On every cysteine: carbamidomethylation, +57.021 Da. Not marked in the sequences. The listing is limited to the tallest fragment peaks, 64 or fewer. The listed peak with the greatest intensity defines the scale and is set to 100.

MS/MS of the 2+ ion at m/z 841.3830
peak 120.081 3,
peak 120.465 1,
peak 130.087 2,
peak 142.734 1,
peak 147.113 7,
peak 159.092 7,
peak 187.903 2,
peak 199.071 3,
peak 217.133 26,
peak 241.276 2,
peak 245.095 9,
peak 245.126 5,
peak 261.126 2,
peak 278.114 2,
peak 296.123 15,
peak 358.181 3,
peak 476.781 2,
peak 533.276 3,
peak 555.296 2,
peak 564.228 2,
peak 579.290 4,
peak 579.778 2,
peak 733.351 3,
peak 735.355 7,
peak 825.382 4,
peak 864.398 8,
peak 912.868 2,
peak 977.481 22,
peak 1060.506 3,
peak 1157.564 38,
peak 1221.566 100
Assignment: ESPFPM[+15.9949]LEMAEAWK
P(correct): 99%
Precursor error: -0.8 ppm | Bonds covered: 7 of 13 | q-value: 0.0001 | Neutral mass: 1680.751 Da
Labelled peaks:
1221.566 → y10
977.481 → y8
296.123 → b3-H2O
245.095 → int PM[+15.9949]
864.398 → y7
735.355 → y6
147.113 → y1
159.092 → imm(W)
358.181 → int PM[+15.9949]L
199.071 → b2-H2O
120.081 → imm(F)
733.351 → y12²⁺
533.276 → y4
261.126 → int M[+15.9949]L
130.087 → y1-NH3

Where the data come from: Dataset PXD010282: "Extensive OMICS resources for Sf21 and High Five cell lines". Species listed for the study: Spodoptera frugiperda and Trichoplusia ni. The proteins were cleaved with trypsin. Note that fragments of known charge are reported as if singly charged.